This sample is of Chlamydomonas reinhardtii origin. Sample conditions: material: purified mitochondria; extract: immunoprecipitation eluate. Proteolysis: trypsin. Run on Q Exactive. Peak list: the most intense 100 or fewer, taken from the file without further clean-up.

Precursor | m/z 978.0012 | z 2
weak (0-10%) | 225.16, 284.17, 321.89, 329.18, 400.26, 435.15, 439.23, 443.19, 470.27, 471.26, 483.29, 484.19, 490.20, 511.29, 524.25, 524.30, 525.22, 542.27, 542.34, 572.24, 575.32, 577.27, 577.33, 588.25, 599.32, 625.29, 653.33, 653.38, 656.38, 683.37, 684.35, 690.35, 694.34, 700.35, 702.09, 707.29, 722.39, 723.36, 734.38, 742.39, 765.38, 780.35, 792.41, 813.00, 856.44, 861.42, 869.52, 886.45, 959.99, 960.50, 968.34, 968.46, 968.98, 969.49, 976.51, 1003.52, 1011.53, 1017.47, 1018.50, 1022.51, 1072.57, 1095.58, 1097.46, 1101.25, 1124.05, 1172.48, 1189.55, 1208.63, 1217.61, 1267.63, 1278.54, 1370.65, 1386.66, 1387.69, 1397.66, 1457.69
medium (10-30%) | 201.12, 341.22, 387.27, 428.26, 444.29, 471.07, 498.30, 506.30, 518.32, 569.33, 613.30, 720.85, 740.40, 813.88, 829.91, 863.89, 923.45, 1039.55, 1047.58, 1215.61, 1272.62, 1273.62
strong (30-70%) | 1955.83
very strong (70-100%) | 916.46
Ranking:
  VVVEAANGPTTPEGDMVLR (prob. 90%)
Protein match: Glutamate dehydrogenase (CHLRE_05g232150v5, A0A2K3DS23)
Ions assigned: 916.46 [y8], 740.40 [b8], 569.33 [b6], 518.32 [y4], 1272.62 [y12], 498.30 [b5], 720.85 [y14-NH3²⁺], 1039.55 [b11], 1215.61 [y11], 387.27 [y3], 1273.62 [y12+i], 1022.51 [b11-NH3], 722.39 [b8-H2O], 968.98 [parent-H2O²⁺], 969.49 [parent-H2O²⁺+i], 690.35 [y6], 1386.66 [y13], 683.37 [b7], 723.36 [b8-NH3], 1457.69 [y14]